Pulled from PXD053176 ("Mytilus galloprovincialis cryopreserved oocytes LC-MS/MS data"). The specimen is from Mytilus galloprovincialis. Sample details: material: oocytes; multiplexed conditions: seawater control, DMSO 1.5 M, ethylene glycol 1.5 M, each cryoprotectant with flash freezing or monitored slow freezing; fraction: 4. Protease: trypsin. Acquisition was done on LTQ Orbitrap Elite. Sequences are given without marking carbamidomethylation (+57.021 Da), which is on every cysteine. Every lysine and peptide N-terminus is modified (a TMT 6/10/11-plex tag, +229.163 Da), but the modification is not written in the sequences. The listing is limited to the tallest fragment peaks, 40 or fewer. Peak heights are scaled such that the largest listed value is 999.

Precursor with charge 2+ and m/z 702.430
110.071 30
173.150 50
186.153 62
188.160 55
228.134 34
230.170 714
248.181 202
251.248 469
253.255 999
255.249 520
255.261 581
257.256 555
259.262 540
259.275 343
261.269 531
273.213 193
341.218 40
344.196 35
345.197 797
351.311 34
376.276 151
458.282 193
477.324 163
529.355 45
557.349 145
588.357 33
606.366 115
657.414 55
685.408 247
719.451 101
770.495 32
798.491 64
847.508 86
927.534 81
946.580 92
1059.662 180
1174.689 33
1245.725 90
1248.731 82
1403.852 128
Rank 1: N[+0.9840]LVQIETK
Confidence: very strong
Modified residues: deamidation on N1 | Backbone bonds with an ion: 7 of 7 | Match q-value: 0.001 | From protein: Nucleophosmin 1 (MGAL_10B087379, A0A8B6CK33) | Position in protein: 63-70
Peak identities: 376.276 [y1], 477.324 [y2], 606.366 [y3], 719.451 [y4], 847.508 [y5], 946.580 [y6], 1059.662 [y7], 345.197 [b1], 458.282 [b2], 557.349 [b3], 685.408 [b4], 798.491 [b5], 927.534 [b6], 588.357 [y3-H2O], 529.355 [a3], 657.414 [a4], 770.495 [a5], 1403.852 [prec], 341.218 [int. LVQ], 230.170 [cleaved tag]